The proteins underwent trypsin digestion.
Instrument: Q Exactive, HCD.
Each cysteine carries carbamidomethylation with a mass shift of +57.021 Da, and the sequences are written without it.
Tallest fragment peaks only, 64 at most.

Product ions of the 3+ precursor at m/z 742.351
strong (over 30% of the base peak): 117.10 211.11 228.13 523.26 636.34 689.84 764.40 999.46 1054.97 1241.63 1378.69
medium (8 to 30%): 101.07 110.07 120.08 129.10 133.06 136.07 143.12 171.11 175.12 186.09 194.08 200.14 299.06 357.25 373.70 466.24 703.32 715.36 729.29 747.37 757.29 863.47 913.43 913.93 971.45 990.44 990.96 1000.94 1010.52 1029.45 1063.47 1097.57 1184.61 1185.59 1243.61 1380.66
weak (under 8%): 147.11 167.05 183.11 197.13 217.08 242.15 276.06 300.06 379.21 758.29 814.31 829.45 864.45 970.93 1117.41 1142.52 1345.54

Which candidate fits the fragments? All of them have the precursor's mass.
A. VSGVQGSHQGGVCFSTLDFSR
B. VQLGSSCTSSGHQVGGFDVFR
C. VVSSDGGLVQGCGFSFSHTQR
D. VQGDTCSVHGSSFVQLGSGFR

D, that is, VQGDTCSVHGSSFVQLGSGFR.

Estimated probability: 99%
Peaks accounted for:
  175.12 y1
  379.21 y3
  466.24 y4
  523.26 y5
  636.34 y6
  764.40 y7
  863.47 y8
  1010.52 y9
  1097.57 y10
  1184.61 y11
  1241.63 y12
  1378.69 y13
  689.84 y13(2+)
  913.43 y17(2+)
  970.93 y18(2+)
  999.46 y19(2+)
  1063.47 y20(2+)
  228.13 b2
  747.37 y7-NH3
  373.70 y7-H2O(2+)
  990.44 y19-H2O(2+)
  990.96 y19-NH3(2+)
  1054.97 y20-NH3(2+)
  211.11 b2-NH3
  1345.54 b13-NH3
  200.14 a2
  143.12 int(LG-CO)
  171.11 int(LG)
  186.09 int(QG)
  217.08 int(DT)
  242.15 int(QL)
  101.07 imm. Q
  110.07 imm. H
  120.08 imm. F
  913.93 y17(2+) 13C